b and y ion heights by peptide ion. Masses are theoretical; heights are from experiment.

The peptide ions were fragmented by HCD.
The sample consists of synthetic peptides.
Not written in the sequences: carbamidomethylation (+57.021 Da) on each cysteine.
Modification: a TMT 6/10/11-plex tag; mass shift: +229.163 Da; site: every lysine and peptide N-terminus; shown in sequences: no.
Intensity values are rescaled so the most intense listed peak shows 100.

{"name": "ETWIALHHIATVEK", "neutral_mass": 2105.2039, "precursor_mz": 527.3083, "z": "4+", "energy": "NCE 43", "peaks": [[359.213,26,"b1"],[376.276,83,"y1"],[460.260,62,"b2"],[505.318,100,"y2"],[513.811,2,"y7^2"],[540.806,22,"b7^2"],[582.340,2,"y8^2"],[604.387,19,"y3"],[609.335,20,"b8^2"],[646.340,49,"b3"],[665.877,5,"b9^2"],[701.396,2,"b10^2"],[705.434,10,"y4"],[759.424,19,"b4"],[776.472,14,"y5"],[830.461,34,"b5"],[889.556,6,"y6"],[943.545,35,"b6"],[1026.615,2,"y7"],[1080.604,12,"b7"]]}

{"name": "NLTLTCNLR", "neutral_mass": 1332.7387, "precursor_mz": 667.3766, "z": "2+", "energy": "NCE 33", "peaks": [[175.119,100,"y1"],[288.203,16,"y2"],[344.213,92,"b1"],[402.246,10,"y3"],[457.297,50,"b2"],[558.345,51,"b3"],[562.277,8,"y4"],[663.324,23,"y5"],[671.429,52,"b4"],[772.477,32,"b5"],[776.408,20,"y6"],[877.456,39,"y7"],[932.507,12,"b6"],[990.540,26,"y8"],[1046.550,25,"b7"],[1159.634,14,"b8"]]}

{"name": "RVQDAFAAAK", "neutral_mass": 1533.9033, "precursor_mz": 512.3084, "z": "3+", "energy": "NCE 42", "peaks": [[193.639,9,"b1^2"],[224.160,1,"y2^2"],[243.174,2,"b2^2"],[307.203,8,"b3^2"],[364.716,100,"b4^2"],[376.276,40,"y1"],[386.271,4,"b1"],[400.235,23,"b5^2"],[447.313,44,"y2"],[473.769,19,"b6^2"],[485.340,6,"b2"],[509.288,13,"b7^2"],[518.350,36,"y3"],[544.806,4,"b8^2"],[580.325,1,"b9^2"],[589.387,23,"y4"],[613.398,2,"b3"],[728.425,15,"b4"],[736.456,4,"y5"],[799.462,7,"b5"],[807.493,3,"y6"],[946.531,3,"b6"],[1017.568,2,"b7"],[1088.605,1,"b8"]]}

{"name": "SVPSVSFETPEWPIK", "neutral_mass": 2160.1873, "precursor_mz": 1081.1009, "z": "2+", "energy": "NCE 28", "peaks": [[317.202,15,"b1"],[376.276,40,"y1"],[416.271,100,"b2"],[586.413,78,"y3"],[600.355,6,"b4"],[699.424,21,"b5"],[772.492,29,"y4"],[786.456,11,"b6"],[873.469,17,"y13^2"],[923.003,6,"y14^2"],[933.524,7,"b7"],[998.587,52,"y6"],[1062.567,27,"b8"],[1099.635,21,"y7"],[1163.615,32,"b9"],[1228.677,5,"y8"],[1375.746,4,"y9"],[1389.710,16,"b11"],[1462.778,19,"y10"],[1575.789,14,"b12"],[1745.931,23,"y13"],[1785.926,4,"b14"]]}

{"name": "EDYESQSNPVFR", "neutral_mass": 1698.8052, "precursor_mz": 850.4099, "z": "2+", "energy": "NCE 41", "peaks": [[175.119,63,"y1"],[322.187,15,"y2"],[359.213,31,"b1"],[421.256,3,"y3"],[474.240,100,"b2"],[518.309,38,"y4"],[632.352,9,"y5"],[637.303,37,"b3"],[719.383,10,"y6"],[766.346,62,"b4"],[847.442,6,"y7"],[853.378,26,"b5"],[934.474,29,"y8"],[981.436,21,"b6"],[1063.517,9,"y9"],[1068.468,14,"b7"],[1182.511,25,"b8"],[1226.580,35,"y10"],[1279.564,1,"b9"],[1341.607,10,"y11"],[1525.701,5,"b11"]]}

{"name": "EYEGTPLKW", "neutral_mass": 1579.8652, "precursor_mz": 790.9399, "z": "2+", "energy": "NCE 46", "peaks": [[205.097,2,"y1"],[359.213,100,"b1"],[522.276,28,"b2"],[562.355,18,"y2"],[651.319,29,"b3"],[675.439,4,"y3"],[708.340,26,"b4"],[772.492,13,"y4"],[809.388,12,"b5"],[873.540,1,"y5"],[906.441,1,"b6"],[930.561,1,"y6"],[1019.525,1,"b7"]]}

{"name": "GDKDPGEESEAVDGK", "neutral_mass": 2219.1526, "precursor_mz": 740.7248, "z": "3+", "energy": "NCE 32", "peaks": [[376.276,2,"y1"],[380.242,1,"b3^2"],[402.219,5,"b2"],[433.297,24,"y2"],[437.755,100,"b4^2"],[514.792,2,"b6^2"],[548.324,14,"y3"],[579.314,8,"b7^2"],[643.835,9,"b8^2"],[647.393,8,"y4"],[673.836,2,"y11^2"],[687.351,5,"b9^2"],[718.430,8,"y5"],[751.872,15,"b10^2"],[787.391,15,"b11^2"],[836.925,7,"b12^2"],[847.472,2,"y6"],[874.503,7,"b4"],[894.439,12,"b13^2"],[909.978,4,"y13^2"],[934.504,4,"y7"],[1063.547,2,"y8"],[1346.664,17,"y11"]]}

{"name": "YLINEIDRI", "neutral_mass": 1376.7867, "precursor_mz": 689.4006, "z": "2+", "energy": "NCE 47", "peaks": [[132.102,2,"y1"],[288.203,64,"y2"],[393.234,100,"b1"],[403.230,27,"y3"],[506.318,90,"b2"],[516.314,10,"y4"],[619.402,45,"b3"],[645.357,3,"y5"],[733.445,44,"b4"],[759.400,15,"y6"],[862.487,19,"b5"],[872.484,14,"y7"],[985.568,5,"y8"]]}

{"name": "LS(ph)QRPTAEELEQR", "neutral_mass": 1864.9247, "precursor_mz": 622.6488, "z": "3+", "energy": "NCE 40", "peaks": [[175.119,73,"y1"],[303.178,100,"y2"],[343.254,20,"b1"],[397.710,5,"b4^2"],[432.220,10,"y3"],[536.767,3,"y9^2"],[545.304,26,"y4"],[661.321,5,"b9^2"],[674.347,23,"y5"],[678.847,10,"y11^2"],[803.389,15,"y6"],[874.427,17,"y7"],[975.474,12,"y8"],[1072.527,44,"y9"]]}

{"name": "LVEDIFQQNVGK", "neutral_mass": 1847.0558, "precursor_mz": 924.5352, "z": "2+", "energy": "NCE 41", "peaks": [[343.254,59,"b1"],[376.276,16,"y1"],[433.297,39,"y2"],[442.323,25,"b2"],[532.366,14,"y3"],[571.365,16,"b3"],[646.409,12,"y4"],[686.392,100,"b4"],[774.467,7,"y5"],[799.476,21,"b5"],[902.526,4,"y6"],[946.545,11,"b6"],[1049.594,5,"y7"],[1074.603,6,"b7"],[1162.678,2,"y8"],[1202.662,3,"b8"],[1316.705,2,"b9"]]}